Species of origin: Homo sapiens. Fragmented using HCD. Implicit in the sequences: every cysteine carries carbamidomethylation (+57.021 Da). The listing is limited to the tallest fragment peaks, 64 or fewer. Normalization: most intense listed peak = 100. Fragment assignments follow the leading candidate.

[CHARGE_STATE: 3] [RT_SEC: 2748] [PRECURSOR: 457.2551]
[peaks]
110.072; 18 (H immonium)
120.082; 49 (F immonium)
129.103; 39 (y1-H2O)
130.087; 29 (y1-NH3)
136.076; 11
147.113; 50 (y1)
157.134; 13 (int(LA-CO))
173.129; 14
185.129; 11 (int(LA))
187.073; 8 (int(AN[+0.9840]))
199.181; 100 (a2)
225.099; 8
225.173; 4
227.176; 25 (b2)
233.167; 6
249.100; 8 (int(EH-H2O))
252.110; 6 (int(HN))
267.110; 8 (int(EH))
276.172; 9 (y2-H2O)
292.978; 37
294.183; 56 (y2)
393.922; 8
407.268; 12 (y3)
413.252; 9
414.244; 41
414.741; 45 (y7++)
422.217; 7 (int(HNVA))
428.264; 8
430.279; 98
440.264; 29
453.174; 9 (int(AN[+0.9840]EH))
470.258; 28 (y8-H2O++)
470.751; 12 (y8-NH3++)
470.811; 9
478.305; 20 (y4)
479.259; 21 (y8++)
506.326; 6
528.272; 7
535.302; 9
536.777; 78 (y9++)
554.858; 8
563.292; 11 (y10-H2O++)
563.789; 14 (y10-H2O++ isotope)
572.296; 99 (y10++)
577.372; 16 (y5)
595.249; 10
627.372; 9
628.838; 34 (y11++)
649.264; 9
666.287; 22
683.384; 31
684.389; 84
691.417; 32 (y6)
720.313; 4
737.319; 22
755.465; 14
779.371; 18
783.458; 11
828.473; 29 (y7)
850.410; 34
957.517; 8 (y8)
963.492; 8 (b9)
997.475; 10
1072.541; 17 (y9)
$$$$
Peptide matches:
1. ILAN[+0.9840]EHNVALFK - 0.99
Modified residues: deamidation on N4 | Molecular formula: C63H100N16O18 | Calculated mass: 1368.7402 Da | Explained intensity: 61% | Backbone bonds with an ion: 11 of 11 | Organism: Homo sapiens | Precursor neutral mass: 1368.743 Da